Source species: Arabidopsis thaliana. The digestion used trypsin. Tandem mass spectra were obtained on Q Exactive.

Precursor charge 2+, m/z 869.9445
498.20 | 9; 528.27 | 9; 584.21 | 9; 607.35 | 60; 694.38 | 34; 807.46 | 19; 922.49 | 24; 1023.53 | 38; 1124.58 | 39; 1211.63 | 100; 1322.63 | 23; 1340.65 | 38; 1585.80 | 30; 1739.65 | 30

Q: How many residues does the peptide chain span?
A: It contains 16 residues.

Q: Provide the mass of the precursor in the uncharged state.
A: A neutral mass of 1737.874 Da follows from (m/z − 1.00728) × 2.

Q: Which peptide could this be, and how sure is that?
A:
1. AIDVESTTDISPYLSK [0.99]

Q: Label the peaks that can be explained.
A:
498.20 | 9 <?>; 528.27 | 9 <b5>; 584.21 | 9 <?>; 607.35 | 60 <y5>; 694.38 | 34 <y6>; 807.46 | 19 <y7>; 922.49 | 24 <y8>; 1023.53 | 38 <y9>; 1124.58 | 39 <y10>; 1211.63 | 100 <y11>; 1322.63 | 23 <y12-H2O>; 1340.65 | 38 <y12>; 1585.80 | 30 <?>; 1739.65 | 30 <?>

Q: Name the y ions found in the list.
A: y5, y6, y7, y8, y9, y10, y11 and y12.

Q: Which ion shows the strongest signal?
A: The ion observed at m/z 1211.63 is y11. It represents the last 11 residues (STTDISPYLSK), charge 1+.

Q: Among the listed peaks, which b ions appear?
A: b5.